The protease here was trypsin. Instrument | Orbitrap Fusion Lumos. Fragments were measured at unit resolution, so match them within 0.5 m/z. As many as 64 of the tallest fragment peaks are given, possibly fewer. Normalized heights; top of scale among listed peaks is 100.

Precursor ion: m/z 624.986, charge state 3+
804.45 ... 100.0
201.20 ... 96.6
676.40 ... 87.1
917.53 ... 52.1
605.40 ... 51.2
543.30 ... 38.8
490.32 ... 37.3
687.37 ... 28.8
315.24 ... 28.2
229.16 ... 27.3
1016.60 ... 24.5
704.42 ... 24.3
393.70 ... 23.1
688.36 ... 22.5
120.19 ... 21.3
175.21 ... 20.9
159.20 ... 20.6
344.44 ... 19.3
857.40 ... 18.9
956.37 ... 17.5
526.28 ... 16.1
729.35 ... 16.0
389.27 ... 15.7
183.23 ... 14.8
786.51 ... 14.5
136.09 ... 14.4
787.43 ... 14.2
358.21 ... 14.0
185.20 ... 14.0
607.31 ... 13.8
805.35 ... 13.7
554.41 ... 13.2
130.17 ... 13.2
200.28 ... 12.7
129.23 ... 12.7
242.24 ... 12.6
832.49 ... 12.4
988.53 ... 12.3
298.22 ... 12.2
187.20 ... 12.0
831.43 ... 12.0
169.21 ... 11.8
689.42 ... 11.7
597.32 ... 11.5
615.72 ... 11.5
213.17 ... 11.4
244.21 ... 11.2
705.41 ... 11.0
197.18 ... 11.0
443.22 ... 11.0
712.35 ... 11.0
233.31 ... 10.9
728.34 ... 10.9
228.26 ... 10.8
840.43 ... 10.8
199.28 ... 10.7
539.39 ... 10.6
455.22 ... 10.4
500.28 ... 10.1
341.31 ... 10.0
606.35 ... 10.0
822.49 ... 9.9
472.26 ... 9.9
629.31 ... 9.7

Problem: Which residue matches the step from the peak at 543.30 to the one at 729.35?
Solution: The spacing comes out at 186.05. That corresponds to tryptophan (W), residue mass 186.08.

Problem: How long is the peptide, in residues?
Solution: The peptide has 16 residues.

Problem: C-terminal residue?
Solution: Arginine, i.e. R.

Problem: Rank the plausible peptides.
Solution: DIENAWQVLQADTTLR - 0.99

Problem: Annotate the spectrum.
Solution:
y1+	175.21
y3+	389.27
y4+	490.32
y5+	605.40
y6+	676.40
y7+	804.45
y8+	917.53
y9+	1016.60
b2+	229.16
b3+	358.21
b4+	472.26
b5+	543.30
b6+	729.35
b7+	857.40
b4-NH3+	455.22
b6-NH3+	712.35
a2+	201.20
b5-NH3+ or b9-H2O++	526.28
Imm-W	159.20
y5+ M+1	606.35
y7+ M+1	805.35